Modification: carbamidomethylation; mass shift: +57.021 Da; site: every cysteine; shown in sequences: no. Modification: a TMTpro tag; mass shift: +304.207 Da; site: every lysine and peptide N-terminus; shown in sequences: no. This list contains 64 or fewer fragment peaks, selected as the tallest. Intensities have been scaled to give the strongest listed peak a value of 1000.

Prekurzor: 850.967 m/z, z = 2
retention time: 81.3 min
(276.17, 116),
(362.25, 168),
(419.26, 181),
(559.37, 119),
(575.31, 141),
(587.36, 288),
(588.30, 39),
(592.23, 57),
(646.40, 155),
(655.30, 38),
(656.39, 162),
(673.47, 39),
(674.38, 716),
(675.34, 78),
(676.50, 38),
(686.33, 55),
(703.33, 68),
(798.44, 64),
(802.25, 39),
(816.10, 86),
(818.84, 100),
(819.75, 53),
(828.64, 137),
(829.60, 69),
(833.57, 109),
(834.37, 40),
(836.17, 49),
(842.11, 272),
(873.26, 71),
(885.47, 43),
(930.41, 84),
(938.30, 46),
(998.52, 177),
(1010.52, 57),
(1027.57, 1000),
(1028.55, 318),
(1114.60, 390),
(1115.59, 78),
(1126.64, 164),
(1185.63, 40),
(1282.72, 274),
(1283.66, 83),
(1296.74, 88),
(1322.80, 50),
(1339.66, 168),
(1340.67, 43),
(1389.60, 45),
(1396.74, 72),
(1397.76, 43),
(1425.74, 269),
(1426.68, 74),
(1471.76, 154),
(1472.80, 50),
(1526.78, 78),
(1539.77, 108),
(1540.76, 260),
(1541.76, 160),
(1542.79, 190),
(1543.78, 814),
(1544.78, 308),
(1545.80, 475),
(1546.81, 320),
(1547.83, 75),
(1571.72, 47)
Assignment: GGPASPGGLQGLETR [very strong, 99%]
Modified residues: only the fixed ones | Calculated mass: 1699.9178 Da | Matched intensity: 60% | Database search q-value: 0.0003 | Stretches of unproven order: G11-L12
Ions assigned: {"y2": 276.17, "y5": 575.31, "y6": 703.33, "y9": 930.41, "y10": 1027.57, "y11": 1114.60, "y12": 1185.63, "y13": 1282.72, "y14": 1339.66, "b1": 362.25, "b2": 419.26, "b4": 587.36, "b5": 674.38, "b8": 885.47, "b9": 998.52, "b10": 1126.64, "b12": 1296.74, "b13": 1425.74, "b14": 1526.78, "y6-NH3": 686.33, "y7-H2O": 798.44, "y10-NH3": 1010.52, "y14-NH3": 1322.80, "b5-H2O": 656.39, "a4": 559.37, "a5": 646.40, "precursor-H2O^2+": 842.11, "b4 isotope": 588.30, "b5 isotope": 675.34, "y10 isotope": 1028.55, "y11 isotope": 1115.59, "y13 isotope": 1283.66, "y14 isotope": 1340.67, "b13 isotope": 1426.68}

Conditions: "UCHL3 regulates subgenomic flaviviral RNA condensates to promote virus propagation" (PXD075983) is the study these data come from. This sample is of Homo sapiens origin. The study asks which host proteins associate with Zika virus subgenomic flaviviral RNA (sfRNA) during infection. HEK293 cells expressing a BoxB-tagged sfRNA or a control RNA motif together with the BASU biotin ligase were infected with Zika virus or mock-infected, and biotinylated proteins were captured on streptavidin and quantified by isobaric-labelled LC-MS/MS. Sample conditions: strain: HEK293; material: streptavidin pulldown of cell lysate; extract: biotinylated proteins (BASU proximity labelling, streptavidin enrichment); mixed conditions: ZIKV sfRNA-BoxB or control RNA motif, Zika virus or mock infection. Proteolytic enzyme: trypsin. Fragmentation by CID; spectra measured on Q Exactive HF. Fragments were measured at unit resolution, so match them within 0.5 m/z.